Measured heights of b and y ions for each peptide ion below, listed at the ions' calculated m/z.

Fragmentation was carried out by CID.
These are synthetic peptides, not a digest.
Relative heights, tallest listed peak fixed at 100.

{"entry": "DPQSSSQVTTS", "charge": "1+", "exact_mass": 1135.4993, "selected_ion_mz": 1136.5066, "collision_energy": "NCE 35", "m_z": [829.369,1031.464,930.416,730.300,924.427,1021.480,796.368,622.304,709.336,602.242,428.178,535.272,515.210,341.146,407.214], "rel_int": [100,60,43,20,8,7,6,2,2,2,1,1,1,1,1], "ann": ["b8+","b10+","b9+","b7+","y9+","y10+","y8+","y6+","y7+","b6+","b4+","y5+","b5+","b3+","y4+"]}

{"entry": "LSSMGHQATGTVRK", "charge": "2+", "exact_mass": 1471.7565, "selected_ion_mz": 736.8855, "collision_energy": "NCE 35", "m_z": [663.833,860.495,636.828,680.344,661.399,613.276,1054.575,560.352,593.311,997.554,812.372,527.791,499.281,732.436,913.420,303.214,1170.557,503.330,741.335,402.282,1071.489,970.441,1185.616,1272.648,288.155,430.751,485.724,476.217,536.248,1326.658,419.196,1359.680,457.213,366.722,371.171], "rel_int": [100,78,48,46,43,39,39,31,30,26,24,21,16,12,11,8,7,6,6,5,5,5,4,4,4,2,2,1,1,1,1,1,1,1,1], "ann": ["b13++","y8+","y12++","y13++","y6+","b6+","y10+","y5+","y11++","y9+","b8+","y10++","y9++","y7+","b9+","y2+","b12+","y4+","b7+","y3+","b11+","b10+","y11+","y12+","b3+","y8++","b10++","b5+","b11++","b13+","b4+","y13+","b9++","y7++","b7++"]}

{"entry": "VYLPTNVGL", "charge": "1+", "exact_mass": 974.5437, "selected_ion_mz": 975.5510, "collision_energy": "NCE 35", "m_z": [600.335,787.435,844.456,713.419,688.366,376.223,876.483,402.235,574.324,503.282,473.276], "rel_int": [100,82,28,25,9,9,1,1,1,1,1], "ann": ["y6+","b7+","b8+","y7+","b6+","b3+","y8+","y4+","b5+","y5+","b4+"]}

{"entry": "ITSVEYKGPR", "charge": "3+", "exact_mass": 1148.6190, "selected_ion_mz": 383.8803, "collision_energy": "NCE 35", "m_z": [468.251,518.775,310.679,215.139,375.201,424.735,329.193,457.288,530.282,620.352,272.172,175.119,749.394,411.224,439.735,229.148,401.239,165.100,693.345,848.462,878.462,935.495], "rel_int": [100,61,19,18,6,5,4,3,2,2,1,1,1,1,1,1,1,1,1,1,1,1], "ann": ["y8++","y9++","y5++","b2+","y6++","y7++","y3+","y4+","b5+","y5+","y2+","y1+","y6+","b7++","b8++","y4++","b4+","y3++","b6+","y7+","b8+","y8+"]}

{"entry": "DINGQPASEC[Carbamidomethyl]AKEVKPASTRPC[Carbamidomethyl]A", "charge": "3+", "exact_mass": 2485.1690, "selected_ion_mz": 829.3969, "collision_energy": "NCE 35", "m_z": [979.975,859.409,1072.436,1072.515,1129.536,895.930,987.504,931.448,528.241,494.256,400.183,1044.004,1499.679,700.809,852.414,430.208,787.893,543.790,750.343,1086.572,343.161,762.356,696.331,608.311,1400.611,1070.526,783.363,707.877,1215.615,862.917,672.359,898.436,347.138,1271.568,503.239,604.287,814.391,636.288,625.294,1143.474,912.406,941.952,992.476,1343.710,1186.078,1414.747,252.123,250.086,1627.774,1574.778,346.163], "rel_int": [100,23,9,9,8,5,4,3,2,2,2,2,2,2,2,2,1,1,1,1,1,1,1,1,1,1,1,1,1,1,1,1,1,1,1,1,1,1,1,1,1,1,1,1,1,1,1,1,1,1,1], "ann": ["y18++","y8+","b10+","y20++","y21++","y16++","y9+","y17++","b5+","y9++","b4+","y19++","b14+","b13++","y15++","y8++","y14++","y10++","b14++","y10+","b3+","y7+","b7+","y11++","b13+","b20++","b8+","y13++","y11+","b16++","y12++","b17++","y3+","b12+","y4+","y5+","b15++","b12++","b6+","b11+","b9+","b18++","b19++","y12+","y22++","y13+","y4++","y2+","b15+","y14+","y6++"]}